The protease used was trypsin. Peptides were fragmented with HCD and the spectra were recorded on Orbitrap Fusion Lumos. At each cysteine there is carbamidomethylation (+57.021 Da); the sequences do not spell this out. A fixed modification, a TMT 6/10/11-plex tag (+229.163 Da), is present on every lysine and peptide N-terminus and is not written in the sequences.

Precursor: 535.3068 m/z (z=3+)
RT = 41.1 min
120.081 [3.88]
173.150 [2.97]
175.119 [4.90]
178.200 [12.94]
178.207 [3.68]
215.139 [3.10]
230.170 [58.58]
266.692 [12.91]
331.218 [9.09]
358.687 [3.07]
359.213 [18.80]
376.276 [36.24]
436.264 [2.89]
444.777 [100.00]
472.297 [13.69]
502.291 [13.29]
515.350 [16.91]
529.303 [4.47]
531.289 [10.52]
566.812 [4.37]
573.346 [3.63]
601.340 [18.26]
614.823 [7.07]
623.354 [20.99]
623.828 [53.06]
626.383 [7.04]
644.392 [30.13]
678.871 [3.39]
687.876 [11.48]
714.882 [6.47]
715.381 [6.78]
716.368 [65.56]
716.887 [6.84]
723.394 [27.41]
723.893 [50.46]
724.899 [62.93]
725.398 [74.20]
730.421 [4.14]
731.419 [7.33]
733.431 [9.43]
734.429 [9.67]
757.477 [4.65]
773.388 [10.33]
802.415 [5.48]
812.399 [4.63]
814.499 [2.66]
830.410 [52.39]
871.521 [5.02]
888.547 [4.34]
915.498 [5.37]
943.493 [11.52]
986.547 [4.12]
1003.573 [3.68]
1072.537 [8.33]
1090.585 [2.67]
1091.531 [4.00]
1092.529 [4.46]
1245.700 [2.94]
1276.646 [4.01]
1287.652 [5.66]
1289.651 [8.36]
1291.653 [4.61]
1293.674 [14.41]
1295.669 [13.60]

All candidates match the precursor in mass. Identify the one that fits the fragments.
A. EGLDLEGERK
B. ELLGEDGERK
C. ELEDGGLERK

C (ELEDGGLERK).

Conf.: very high
Marked peaks: 230.170 cleaved tag; 266.692 y2 2+; 359.213 b1; 376.276 y1; 436.264 y6-NH3 2+; 444.777 y6 2+; 472.297 b2; 502.291 y7 2+; 515.350 y2-NH3; 529.303 precursor-H2O 3+; 566.812 y8 2+; 573.346 a3; 601.340 b3; 614.823 b9 2+; 623.354 y9 2+; 644.392 y3-NH3; 716.368 b4; 757.477 y4-NH3; 773.388 b5; 802.415 a6; 812.399 b6-H2O; 814.499 y5-NH3; 830.410 b6; 871.521 y6-NH3; 888.547 y6; 915.498 a7; 943.493 b7; 986.547 y7-NH3; 1003.573 y7; 1072.537 b8; 1245.700 y9